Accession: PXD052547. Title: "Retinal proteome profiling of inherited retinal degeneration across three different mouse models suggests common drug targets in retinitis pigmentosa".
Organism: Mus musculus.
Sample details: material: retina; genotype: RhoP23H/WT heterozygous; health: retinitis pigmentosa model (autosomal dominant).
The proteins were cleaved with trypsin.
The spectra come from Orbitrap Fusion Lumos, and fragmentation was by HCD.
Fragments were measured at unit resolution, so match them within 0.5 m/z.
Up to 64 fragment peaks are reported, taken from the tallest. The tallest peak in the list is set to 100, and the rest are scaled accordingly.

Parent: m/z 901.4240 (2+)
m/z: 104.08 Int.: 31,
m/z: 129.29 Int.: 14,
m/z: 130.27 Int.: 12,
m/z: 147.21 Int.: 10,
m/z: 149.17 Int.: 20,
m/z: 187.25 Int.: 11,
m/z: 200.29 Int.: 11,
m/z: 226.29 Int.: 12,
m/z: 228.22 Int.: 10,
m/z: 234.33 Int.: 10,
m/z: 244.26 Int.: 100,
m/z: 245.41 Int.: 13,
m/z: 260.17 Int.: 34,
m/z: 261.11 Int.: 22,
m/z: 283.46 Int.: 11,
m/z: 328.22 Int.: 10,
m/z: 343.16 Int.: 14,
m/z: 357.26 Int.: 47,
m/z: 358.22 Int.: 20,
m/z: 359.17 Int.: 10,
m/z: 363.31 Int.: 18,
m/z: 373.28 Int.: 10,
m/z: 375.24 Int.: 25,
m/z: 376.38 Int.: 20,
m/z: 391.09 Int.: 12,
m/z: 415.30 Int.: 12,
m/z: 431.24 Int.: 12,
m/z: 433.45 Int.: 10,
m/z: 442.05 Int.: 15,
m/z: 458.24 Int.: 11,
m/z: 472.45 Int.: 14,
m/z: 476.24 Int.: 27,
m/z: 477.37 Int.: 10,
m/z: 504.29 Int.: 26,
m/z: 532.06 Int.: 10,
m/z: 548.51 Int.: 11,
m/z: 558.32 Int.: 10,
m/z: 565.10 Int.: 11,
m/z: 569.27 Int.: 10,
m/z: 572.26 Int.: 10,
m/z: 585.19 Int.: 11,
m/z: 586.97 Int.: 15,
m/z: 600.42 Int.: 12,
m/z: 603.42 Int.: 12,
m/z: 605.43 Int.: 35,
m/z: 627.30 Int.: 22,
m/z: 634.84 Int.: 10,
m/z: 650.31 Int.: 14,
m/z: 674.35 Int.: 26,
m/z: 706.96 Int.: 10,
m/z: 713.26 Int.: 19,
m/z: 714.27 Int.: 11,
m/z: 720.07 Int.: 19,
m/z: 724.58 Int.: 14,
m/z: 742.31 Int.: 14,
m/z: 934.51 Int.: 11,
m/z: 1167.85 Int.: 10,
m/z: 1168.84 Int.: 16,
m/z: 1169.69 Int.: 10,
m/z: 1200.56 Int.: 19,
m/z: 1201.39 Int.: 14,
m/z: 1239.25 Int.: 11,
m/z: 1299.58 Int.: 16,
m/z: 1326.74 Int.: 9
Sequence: MQDTSASFGYQ(deam)LDLPK (90%)
Chemical formula: C79H120N18O28S; Intensity explained: 32%; Backbone bonds with an ion: 8 of 15; Species: Mus musculus; Order taken from the database: M1-Q2, S5-F8, G9-L12
Peak identities: 147.21 is y1+ | 226.29 is y2-H2O+ | 244.26 is y2+ | 260.17 is b2+ | 357.26 is y3+ | 375.24 is b3+ | 458.24 is b4-H2O+ | 472.45 is y4+ | 476.24 is b4+ | 477.37 is b4+ isotope | 934.51 is y8+ | 1200.56 is b11-NH3+ | 1201.39 is b11-NH3+ isotope | 1326.74 is y12+